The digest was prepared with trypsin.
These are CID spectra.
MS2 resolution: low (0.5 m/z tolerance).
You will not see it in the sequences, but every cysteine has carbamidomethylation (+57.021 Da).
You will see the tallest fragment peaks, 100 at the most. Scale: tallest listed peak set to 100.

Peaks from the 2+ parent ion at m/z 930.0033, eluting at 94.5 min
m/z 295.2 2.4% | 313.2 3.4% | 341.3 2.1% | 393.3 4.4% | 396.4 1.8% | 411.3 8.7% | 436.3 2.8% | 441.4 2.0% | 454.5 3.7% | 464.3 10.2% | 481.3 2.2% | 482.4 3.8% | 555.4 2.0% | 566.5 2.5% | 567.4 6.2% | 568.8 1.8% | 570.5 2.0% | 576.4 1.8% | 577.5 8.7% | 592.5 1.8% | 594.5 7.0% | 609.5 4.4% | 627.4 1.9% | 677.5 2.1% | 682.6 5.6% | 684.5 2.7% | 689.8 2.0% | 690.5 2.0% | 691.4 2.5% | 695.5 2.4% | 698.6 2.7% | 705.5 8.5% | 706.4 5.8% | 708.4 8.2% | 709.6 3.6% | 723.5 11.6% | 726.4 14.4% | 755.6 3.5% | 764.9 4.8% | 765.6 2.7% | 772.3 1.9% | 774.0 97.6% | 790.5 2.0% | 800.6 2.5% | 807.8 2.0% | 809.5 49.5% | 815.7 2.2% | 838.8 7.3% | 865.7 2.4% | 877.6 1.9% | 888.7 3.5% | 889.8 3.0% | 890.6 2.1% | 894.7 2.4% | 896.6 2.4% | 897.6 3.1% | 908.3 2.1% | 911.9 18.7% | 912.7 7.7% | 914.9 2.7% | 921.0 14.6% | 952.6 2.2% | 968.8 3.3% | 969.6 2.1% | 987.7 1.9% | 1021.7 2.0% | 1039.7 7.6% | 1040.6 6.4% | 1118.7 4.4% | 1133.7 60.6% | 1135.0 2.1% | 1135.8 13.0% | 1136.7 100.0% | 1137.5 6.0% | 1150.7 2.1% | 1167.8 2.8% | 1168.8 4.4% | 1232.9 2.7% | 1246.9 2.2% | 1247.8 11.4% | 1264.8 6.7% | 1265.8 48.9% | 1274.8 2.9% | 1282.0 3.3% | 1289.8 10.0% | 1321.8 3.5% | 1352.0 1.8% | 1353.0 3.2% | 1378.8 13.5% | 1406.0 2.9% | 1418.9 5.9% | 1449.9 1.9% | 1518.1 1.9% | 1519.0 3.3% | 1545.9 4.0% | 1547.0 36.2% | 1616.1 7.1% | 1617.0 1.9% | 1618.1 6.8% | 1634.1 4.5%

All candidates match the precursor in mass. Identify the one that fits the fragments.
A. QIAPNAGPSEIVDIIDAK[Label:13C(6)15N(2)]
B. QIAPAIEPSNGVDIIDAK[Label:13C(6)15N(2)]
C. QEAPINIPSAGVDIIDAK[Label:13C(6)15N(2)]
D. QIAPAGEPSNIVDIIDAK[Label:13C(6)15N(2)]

Best fit: B

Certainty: 99%
Fragment matches: y3 = 341.3; y4 = 454.5; y5 = 567.4; y6 = 682.6; y9 = 952.6; y10 = 1039.7; y11 = 1136.7; y12 = 1265.8; y13 = 1378.8; y15 = 1547.0; y15++ = 774.0; y16 = 1618.1; y16++ = 809.5; b3 = 313.2; b6 = 594.5; b7 = 723.5; b14 = 1406.0; b15 = 1519.0; b16 = 1634.1; y4-H2O = 436.3; y11-H2O = 1118.7; y12-H2O = 1247.8; b4-NH3 = 393.3; b5-NH3 = 464.3; b6-H2O = 576.4; b6-NH3 = 577.5; b7-H2O = 705.5; b13-H2O = 1274.8; a6 = 566.5; a7 = 695.5; parent-H2O++ = 921.0; y10 13C = 1040.6